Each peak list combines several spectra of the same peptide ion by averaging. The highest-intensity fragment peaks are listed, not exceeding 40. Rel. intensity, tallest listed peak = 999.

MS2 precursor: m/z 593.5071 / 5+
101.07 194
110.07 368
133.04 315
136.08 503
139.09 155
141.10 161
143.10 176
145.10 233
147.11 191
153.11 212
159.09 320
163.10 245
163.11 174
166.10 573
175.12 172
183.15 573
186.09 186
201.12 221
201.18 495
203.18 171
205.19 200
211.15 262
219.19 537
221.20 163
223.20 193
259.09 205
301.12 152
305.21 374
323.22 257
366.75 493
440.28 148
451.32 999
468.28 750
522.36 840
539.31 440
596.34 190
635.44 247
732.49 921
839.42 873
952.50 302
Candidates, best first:
1. (itraq8)-YAGQDIVSN(deam)ASC(cam)TTNC(cam)LAPLAK(itraq8) - about even, 45%
2. (itraq8)-YAGQDIVSNASC(cam)TTN(deam)C(cam)LAPLAK(itraq8) - about even, 45%
The peaks do not settle the modification site.
Protein: Glyceraldehyde-3-phosphate dehydrogenase A (gapA, P0A9B2)
Location: 139-160
Taxon: Escherichia coli
What each peak is (best match): 451.32: y1 | 732.49: y4 | 839.42: b5 | 522.36: y2 | 468.28: b1 | 183.15: int PL-CO | 136.08: Y immonium | 366.75: y4++ | 539.31: b2 | 305.21: tag ion | 133.04: C(cam) immonium | 952.50: b6 | 211.15: int PL | 635.44: y3 | 101.07: Q immonium | 596.34: b3 | 186.09: int GQ | 301.12: int GQD | 440.28: a1

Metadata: Species of origin: Escherichia coli. Ion dissociation was performed by HCD.